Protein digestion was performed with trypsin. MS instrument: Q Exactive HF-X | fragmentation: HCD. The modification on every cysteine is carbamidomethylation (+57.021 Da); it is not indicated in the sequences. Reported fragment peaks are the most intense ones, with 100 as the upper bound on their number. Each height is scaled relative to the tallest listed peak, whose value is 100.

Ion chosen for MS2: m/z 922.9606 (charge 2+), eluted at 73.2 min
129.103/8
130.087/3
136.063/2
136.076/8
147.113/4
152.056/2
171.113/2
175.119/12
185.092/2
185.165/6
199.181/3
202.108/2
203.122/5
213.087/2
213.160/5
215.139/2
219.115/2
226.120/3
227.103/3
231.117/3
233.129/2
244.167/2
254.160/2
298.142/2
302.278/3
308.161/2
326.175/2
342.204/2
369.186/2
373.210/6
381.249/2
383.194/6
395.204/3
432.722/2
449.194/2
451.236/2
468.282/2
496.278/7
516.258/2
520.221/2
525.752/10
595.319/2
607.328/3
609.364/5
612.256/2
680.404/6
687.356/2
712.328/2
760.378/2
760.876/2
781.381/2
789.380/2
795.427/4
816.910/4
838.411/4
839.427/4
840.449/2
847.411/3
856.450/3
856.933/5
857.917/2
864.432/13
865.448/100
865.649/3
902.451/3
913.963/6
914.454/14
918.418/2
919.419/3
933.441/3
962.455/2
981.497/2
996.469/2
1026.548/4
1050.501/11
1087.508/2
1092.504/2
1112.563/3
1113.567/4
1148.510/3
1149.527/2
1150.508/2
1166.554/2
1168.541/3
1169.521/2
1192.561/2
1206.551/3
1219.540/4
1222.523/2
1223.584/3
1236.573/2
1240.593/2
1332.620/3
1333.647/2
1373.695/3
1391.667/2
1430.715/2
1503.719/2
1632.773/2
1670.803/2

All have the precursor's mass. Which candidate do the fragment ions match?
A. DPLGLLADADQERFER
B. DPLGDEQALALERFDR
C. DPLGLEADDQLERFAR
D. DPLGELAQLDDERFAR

DPLGLLADADQERFER, candidate A. b and y ions matched to peaks: 19 for A, 8 for B, 9 for C and 8 for D.

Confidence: 99%
Ion assignments:
- 865.45: y15++
- 914.45: p-NH3++
- 864.43: y6
- 175.12: y1
- 1050.50: y8
- 525.75: y8++
- 496.28: b5
- 913.96: p-H2O++
- 383.19: b4
- 680.40: b7
- 609.36: b6
- 856.93: y15-NH3++
- 816.91: y14++
- 1219.54: y10-NH3
- 795.43: b8
- 856.45: y15-H2O++
- 1332.62: y11-NH3
- 1148.51: y9-NH3
- 847.41: y6-NH3
- 607.33: y4
- 981.50: b10
- 468.28: a5
- 1670.80: b15
- 185.09: a2
- 308.16: b3-H2O
- 760.88: y13++ 13C
- 1092.50: b11-NH3
- 213.09: b2
- 326.18: b3
- 381.25: int. PLGL
- 451.24: y3
- 171.11: int. LG
- 760.38: y13++
- 1236.57: y10